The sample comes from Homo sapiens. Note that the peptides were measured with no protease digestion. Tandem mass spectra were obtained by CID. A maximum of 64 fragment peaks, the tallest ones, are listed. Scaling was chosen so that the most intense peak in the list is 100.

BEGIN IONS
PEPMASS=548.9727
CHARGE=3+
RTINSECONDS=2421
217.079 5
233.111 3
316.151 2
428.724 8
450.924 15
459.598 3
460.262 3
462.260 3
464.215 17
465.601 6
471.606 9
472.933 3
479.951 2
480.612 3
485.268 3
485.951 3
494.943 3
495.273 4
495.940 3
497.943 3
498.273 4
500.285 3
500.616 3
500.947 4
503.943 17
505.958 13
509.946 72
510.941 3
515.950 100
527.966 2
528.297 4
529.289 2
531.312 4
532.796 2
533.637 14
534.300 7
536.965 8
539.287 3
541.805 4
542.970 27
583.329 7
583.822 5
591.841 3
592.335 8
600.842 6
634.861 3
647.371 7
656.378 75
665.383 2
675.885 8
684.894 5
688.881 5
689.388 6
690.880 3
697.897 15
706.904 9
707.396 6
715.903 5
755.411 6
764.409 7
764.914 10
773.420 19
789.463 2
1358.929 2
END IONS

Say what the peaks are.
233.11 y2 +DV | 462.26 y4 +KT | 789.46 y7 +IIT | 505.96 y13^3 | 428.72 b7^2 | 485.27 b8^2 +I | 541.81 b9^2 +I | 592.34 b10^2 +T | 656.38 b11^2 +K | 706.90 b12^2 +T | 764.41 b13^2 +D | 316.15 y3-H2O | 532.80 b9-H2O^2 | 583.33 b10-H2O^2 | 583.82 b10-NH3^2 | 647.37 b11-H2O^2 | 697.90 b12-H2O^2 | 755.41 b13-H2O^2 | 542.97 precursor-H2O^3 | 764.91 b13^2 13C

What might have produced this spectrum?
EATRQNRIITKTDV (prob. 0.99)